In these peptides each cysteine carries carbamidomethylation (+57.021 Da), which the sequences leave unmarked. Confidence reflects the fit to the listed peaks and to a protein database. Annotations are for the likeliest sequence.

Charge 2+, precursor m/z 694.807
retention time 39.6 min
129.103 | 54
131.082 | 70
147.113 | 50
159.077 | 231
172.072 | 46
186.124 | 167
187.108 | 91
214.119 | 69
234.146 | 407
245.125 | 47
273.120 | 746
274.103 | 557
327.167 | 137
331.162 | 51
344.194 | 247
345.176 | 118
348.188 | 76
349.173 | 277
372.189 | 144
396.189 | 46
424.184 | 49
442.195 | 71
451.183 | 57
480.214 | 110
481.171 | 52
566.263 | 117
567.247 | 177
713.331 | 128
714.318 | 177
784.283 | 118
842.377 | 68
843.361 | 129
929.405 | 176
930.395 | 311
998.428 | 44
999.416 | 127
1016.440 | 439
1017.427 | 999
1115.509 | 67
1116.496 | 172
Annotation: 147.113 = y1, 234.146 = y2, 349.173 = y3, 480.214 = y4, 567.247 = y5, 714.318 = y6, 843.361 = y7, 930.395 = y8, 1017.427 = y9, 1116.496 = y10, 159.077 = b2, 273.120 = b3, 372.189 = b4, 129.103 = y1-H2O, 331.162 = y3-H2O, 999.416 = y9-H2O, 442.195 = b5-NH3, 131.082 = a2, 245.125 = a3, 344.194 = a4, 172.072 = internal GN, 186.124 = internal NV-CO, 187.108 = internal VS, 214.119 = internal NV, 451.183 = internal SSEF
Top hit: TGNVSSEFSMN[+0.9840]SK
Match confidence: fairly confident
Monoisotopic mass: 1387.5926 Da; From protein: Myosin light chain kinase 2, skeletal/cardiac muscle (MYLK2, Q9H1R3); Location: 276-288; Organism: Homo sapiens; Precursor neutral mass: 1387.599 Da; Order not shown by the fragments: T1-G2

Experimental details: Species of origin: Homo sapiens. Proteins were proteolysed with trypsin. Dissociation method: HCD.